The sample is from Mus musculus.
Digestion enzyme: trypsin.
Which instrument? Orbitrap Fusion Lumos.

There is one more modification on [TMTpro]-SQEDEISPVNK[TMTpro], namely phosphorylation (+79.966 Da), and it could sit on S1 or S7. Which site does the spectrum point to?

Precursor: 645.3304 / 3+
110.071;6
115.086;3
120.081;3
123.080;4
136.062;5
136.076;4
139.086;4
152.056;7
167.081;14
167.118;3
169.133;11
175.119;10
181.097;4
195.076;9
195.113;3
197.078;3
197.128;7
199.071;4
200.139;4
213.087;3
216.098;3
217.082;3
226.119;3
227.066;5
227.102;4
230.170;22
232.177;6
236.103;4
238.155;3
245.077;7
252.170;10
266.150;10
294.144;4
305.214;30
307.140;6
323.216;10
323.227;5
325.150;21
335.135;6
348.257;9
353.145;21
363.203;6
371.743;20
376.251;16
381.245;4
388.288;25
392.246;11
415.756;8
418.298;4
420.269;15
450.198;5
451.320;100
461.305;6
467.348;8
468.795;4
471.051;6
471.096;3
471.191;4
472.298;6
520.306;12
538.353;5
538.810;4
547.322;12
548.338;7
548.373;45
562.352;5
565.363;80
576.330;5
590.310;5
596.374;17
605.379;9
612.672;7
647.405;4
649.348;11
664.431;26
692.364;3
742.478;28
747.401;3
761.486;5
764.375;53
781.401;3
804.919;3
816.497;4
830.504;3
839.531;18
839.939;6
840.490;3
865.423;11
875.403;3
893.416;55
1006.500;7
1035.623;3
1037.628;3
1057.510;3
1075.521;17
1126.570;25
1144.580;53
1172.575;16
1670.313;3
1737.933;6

Result: site S7, [TMTpro]-SQEDEIS[Phospho]PVNK[TMTpro]. A fit to b2+ at 520.306, b4+ at 764.375 and b5+ at 893.416 is obtained with S7 and not with S1.

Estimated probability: 99%
Fragment annotation: 305.214 (whole tag) | 381.245 (y4++) | 392.246 (b1+) | 415.756 (y5-H3PO4++) | 451.320 (y1+) | 472.298 (y6-H3PO4++) | 520.306 (b2+) | 548.338 (y2-NH3+) | 565.363 (y2+) | 612.672 (precursor-H3PO4+++) | 647.405 (y3-NH3+) | 649.348 (b3+) | 664.431 (y3+) | 761.486 (y4+) | 764.375 (b4+) | 830.504 (y5-H3PO4+) | 865.423 (a5+) | 875.403 (b5-H2O+) | 893.416 (b5+) | 1006.500 (b6+) | 1075.521 (b7-H3PO4+) | 1172.575 (b8-H3PO4+)